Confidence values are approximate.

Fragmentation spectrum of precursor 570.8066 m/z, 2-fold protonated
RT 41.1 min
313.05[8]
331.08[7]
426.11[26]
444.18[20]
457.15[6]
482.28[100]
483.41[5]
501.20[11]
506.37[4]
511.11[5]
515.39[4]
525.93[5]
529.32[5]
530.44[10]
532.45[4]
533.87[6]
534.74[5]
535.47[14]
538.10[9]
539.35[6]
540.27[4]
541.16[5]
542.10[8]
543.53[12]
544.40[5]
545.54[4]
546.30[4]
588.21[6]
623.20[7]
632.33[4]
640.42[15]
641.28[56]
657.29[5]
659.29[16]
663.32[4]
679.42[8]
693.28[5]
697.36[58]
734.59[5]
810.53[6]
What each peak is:
m/z 313.05: b3-18
m/z 331.08: b3
m/z 426.11: b4-18
m/z 444.18: b4
m/z 482.28: y4
m/z 483.41: y4 13C
m/z 501.20: b5
m/z 588.21: b6
m/z 640.42: y6
m/z 641.28: b7-18
m/z 659.29: b7
m/z 679.42: y7-18
m/z 697.36: y7
m/z 810.53: y8
Putative peptide: [+27.9949]-SNTIGSAPPLR, leaning, 80% or S[+27.9949]NTIGSAPPLR, doubtful, 5% or SNT[+27.9949]IGSAPPLR, doubtful, 5%
The fragments leave the site open.

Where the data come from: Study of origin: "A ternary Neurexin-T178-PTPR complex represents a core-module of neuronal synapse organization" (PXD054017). The study's record names Mus musculus and Rattus norvegicus. Conditions of this sample: material: brain membrane fraction; treatment: affinity purification with anti-CAC1E; method: Orbitrap Elite, CID top10. Peptides were generated by digestion with trypsin. Fragmentation = CID. Expect fragment mass errors of up to 0.5 m/z.